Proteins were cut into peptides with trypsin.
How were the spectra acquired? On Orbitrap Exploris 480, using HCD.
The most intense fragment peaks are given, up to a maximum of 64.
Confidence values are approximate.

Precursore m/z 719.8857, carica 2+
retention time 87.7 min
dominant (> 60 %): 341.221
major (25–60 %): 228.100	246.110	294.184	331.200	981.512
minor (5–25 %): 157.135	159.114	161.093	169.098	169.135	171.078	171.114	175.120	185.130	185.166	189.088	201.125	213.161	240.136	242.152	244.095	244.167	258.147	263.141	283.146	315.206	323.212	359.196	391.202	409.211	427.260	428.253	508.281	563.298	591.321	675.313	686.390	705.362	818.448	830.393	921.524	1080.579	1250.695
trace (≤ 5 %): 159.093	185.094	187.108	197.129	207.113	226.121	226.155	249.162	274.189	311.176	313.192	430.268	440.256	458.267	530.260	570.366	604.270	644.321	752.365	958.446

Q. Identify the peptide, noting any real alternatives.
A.
* TSGLVYLNYSPPK - high, 99%

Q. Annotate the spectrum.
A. 244.167: y2 | 341.221: y3 | 428.253: y4 | 591.321: y5 | 705.362: y6 | 818.448: y7 | 981.512: y8 | 1080.579: y9 | 1250.695: y11 | 189.088: b2 | 246.110: b3 | 359.196: b4 | 458.267: b5 | 226.155: y2-H2O | 323.212: y3-H2O | 171.078: b2-H2O | 228.100: b3-H2O | 440.256: b5-H2O | 161.093: a2 | 331.200: a4 | 430.268: a5 | 171.114: internal GL | 185.094: internal SP | 185.166: internal LV-CO | 213.161: internal LV | 240.136: internal SGL-H2O | 258.147: internal SGL | 263.141: internal VY | 391.202: internal YLN

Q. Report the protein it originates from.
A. Deltamethrin resistance protein prag01 domain-containing protein (A0A8R1WI33), residues 71 to 83.